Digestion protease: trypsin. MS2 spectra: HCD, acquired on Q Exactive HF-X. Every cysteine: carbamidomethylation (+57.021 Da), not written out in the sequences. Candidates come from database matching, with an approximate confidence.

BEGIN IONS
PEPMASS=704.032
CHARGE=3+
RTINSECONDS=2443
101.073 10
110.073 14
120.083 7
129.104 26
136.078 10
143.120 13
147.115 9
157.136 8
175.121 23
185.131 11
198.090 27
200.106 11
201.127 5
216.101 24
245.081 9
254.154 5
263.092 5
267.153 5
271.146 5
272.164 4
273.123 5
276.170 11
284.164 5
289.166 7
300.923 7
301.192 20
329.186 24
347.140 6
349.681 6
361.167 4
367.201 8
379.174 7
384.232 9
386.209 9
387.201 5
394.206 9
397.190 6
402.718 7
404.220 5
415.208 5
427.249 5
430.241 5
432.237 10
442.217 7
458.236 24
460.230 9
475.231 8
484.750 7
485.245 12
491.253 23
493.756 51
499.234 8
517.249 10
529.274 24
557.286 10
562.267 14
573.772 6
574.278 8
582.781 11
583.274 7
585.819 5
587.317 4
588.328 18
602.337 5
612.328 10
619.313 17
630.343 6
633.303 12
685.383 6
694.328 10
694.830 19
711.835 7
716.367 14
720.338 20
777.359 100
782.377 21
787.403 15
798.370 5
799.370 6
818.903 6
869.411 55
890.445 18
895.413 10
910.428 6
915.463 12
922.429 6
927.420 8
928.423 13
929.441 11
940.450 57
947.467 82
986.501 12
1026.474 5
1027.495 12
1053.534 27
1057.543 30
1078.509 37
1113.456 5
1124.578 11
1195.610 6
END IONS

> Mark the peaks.
147.115 -> y1 +K | 404.220 -> y3 +QE | 491.253 -> y4 +S | 619.313 -> y5 +Q | 782.377 -> y6 +Y | 869.411 -> y7 +S | 940.450 -> y8 +A | 1053.534 -> y9 +L | 1124.578 -> y10 +A | 1195.610 -> y11 +A | 301.192 -> b3 +KTA | 716.367 -> b7 | 787.403 -> b8 +A | 394.206 -> b8++ | 915.463 -> b9 +Q | 458.236 -> b9++ | 986.501 -> b10 +A | 493.756 -> b10++ | 1057.543 -> b11 +A | 529.274 -> b11++ | 585.819 -> b12++ +L | 129.104 -> y1-H2O | 386.209 -> y3-H2O | 284.164 -> b3-NH3 | 349.681 -> b7-H2O++ | 484.750 -> b10-H2O++ | 485.245 -> b10-NH3++ | 612.328 -> b13-H2O++ | 254.154 -> LAS-H2O internal | 271.146 -> AAQ internal | 272.164 -> LAS internal | 384.232 -> QAAL internal | 101.073 -> immonium Q | 136.078 -> immonium Y

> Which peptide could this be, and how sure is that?
KTAEQSAAQAALASYQSQEK (firm)

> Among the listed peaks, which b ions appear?
b3, b7, b8, b9, b10, b11 and b12.

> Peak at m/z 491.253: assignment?
The peak at m/z 491.253 comes from y4, that is, the last 4 residues (SQEK), charge 1+.